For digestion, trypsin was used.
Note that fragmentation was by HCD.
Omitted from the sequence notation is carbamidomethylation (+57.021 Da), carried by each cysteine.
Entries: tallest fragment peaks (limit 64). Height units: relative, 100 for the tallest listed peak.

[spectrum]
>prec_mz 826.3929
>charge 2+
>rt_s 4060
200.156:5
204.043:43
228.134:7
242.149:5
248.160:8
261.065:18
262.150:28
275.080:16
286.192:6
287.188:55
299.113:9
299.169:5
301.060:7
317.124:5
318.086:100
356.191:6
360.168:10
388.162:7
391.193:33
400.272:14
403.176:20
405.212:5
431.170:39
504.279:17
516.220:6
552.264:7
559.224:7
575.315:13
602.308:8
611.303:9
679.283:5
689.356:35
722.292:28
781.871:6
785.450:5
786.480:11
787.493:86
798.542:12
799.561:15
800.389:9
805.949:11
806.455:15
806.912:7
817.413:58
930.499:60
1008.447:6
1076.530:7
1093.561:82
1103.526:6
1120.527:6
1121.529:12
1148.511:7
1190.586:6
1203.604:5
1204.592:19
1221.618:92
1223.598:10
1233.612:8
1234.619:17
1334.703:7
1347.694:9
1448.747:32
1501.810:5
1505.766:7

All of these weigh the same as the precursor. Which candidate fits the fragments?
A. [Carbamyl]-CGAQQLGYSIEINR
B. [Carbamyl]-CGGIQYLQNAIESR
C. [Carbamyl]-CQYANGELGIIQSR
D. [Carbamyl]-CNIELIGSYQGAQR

B, that is, [Carbamyl]-CGGIQYLQNAIESR.

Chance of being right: 99%
Peak labels:
204.04,b1
228.13,internal-GGI
242.15,internal-IQ
261.07,b2
262.15,y2
299.17,internal-GIQ
318.09,b3
356.19,internal-LQN
391.19,y3
403.18,a4
405.21,internal-IQY
431.17,b4
504.28,y4
559.22,b5
575.32,y5
602.31,y10-H2O++
689.36,y6
722.29,b6
800.39,y7-NH3
817.41,y7
930.50,y8
1076.53,y9-NH3
1093.56,y9
1148.51,b10
1203.60,y10-H2O
1204.59,y10-NH3
1221.62,y10
1334.70,y11
1448.75,y13